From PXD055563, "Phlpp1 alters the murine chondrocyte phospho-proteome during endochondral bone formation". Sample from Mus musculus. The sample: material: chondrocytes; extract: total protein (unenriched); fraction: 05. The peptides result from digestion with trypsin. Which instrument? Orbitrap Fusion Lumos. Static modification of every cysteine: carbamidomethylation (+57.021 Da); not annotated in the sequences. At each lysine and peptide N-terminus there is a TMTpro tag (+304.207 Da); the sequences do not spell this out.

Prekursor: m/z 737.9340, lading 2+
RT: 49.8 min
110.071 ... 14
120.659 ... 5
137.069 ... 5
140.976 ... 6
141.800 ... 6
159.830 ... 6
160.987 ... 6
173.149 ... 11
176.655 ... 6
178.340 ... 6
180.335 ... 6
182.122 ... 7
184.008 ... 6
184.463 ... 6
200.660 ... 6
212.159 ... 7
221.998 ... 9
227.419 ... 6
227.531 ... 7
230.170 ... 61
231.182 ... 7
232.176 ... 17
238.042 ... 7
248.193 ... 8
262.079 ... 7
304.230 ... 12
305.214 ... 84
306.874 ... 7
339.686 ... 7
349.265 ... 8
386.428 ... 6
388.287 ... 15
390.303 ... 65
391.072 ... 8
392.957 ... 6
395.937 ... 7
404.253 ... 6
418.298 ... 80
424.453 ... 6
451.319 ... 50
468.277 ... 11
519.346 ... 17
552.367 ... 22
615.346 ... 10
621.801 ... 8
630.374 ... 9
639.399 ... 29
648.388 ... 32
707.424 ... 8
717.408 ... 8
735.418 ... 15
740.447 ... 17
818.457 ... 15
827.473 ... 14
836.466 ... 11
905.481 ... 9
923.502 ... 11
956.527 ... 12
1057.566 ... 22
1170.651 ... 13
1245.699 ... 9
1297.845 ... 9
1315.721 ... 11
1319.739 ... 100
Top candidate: ITESTSTK
P(correct): 0.99
Elemental formula: C51[13C]14H113N11[15N]4O22 | Precursor error: -0.1 ppm | Explained intensity: 51% | Bonds covered: 7 of 7 | Taxon: Mus musculus | Precursor neutral mass: 1473.853 Da | Order not fixed by the main ion series: none
Identified fragments: 305.214 [tag ion], 390.303 [a1], 418.298 [b1], 451.319 [y1], 519.346 [b2], 552.367 [y2], 630.374 [b3-H2O], 639.399 [y3], 648.388 [b3], 707.424 [a4], 717.408 [b4-H2O], 735.418 [b4], 740.447 [y4], 818.457 [b5-H2O], 827.473 [y5], 836.466 [b5], 905.481 [b6-H2O], 923.502 [b6], 956.527 [y6], 1057.566 [y7]